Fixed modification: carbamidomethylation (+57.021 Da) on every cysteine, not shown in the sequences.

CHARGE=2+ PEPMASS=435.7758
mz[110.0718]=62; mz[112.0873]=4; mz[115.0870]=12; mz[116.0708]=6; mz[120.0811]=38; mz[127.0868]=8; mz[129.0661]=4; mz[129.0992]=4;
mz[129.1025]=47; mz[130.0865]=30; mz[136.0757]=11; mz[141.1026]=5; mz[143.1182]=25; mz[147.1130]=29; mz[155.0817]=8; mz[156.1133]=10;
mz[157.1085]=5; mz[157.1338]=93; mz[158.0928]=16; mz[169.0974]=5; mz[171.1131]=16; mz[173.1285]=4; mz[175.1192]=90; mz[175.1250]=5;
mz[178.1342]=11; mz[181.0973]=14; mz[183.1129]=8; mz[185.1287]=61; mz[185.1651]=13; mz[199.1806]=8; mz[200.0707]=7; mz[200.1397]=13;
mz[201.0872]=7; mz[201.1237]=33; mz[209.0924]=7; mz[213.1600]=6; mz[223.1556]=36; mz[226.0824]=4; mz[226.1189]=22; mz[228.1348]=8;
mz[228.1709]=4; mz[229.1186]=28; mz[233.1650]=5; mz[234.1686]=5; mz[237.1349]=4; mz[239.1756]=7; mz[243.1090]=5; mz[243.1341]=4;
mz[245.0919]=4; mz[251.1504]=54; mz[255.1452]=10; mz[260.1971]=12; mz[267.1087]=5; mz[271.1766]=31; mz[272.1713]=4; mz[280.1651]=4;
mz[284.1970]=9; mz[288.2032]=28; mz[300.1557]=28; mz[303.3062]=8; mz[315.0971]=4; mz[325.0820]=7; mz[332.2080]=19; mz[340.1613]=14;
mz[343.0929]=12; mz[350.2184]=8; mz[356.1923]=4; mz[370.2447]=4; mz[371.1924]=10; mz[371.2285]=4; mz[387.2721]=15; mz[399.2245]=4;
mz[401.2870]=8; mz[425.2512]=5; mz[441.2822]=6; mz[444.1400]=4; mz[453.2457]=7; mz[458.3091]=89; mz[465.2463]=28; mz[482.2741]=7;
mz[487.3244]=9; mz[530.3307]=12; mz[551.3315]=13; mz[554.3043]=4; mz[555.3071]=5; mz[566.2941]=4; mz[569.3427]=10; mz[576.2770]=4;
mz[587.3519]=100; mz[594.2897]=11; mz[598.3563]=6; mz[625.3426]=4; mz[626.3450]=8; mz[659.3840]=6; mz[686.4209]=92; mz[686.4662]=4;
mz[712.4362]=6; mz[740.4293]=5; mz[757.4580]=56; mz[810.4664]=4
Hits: {"LAVEAVLR": "98%"}
Modifications: none
Elemental formula: C39H71N11O11
Mass error: +4.1 ppm
Source protein: T-complex protein 1 subunit beta (Cct2, P80314)
Location: 182-189
Organism: Mus musculus
Precursor neutral mass: 869.537 Da
Identified fragments: 112.0873 is Imm-R-NH3, 143.1182 is int. AV-CO, 157.1085 is y1-H2O, 157.1338 is a2, 158.0928 is y1-NH3, 171.1131 is int. AV, 175.1192 is y1, 185.1287 is b2, 185.1651 is int. VL-CO, 201.0872 is int. EA, 201.1237 is int. VE-CO, 213.1600 is int. VL, 229.1186 is int. VE, 271.1766 is y2-NH3, 284.1970 is b3, 288.2032 is y2, 300.1557 is int. AVE, 370.2447 is y3-NH3, 371.1924 is int. AVEA, 387.2721 is y3, 399.2245 is int. VEAV, 441.2822 is y4-NH3, 458.3091 is y4, 569.3427 is y5-H2O, 587.3519 is y5, 686.4209 is y6, 740.4293 is y7-NH3, 757.4580 is y7

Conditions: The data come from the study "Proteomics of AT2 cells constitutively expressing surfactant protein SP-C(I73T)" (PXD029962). Sample origin: Mus musculus. The sample: strain: C57BL/6J; material: isolated lung alveolar type 2 cells; genotype: Sftpc I73T knock-in (I73T/CreERT). Peptides were produced with trypsin as the protease. Instrument used: Q Exactive HF. Fragmentation used: HCD.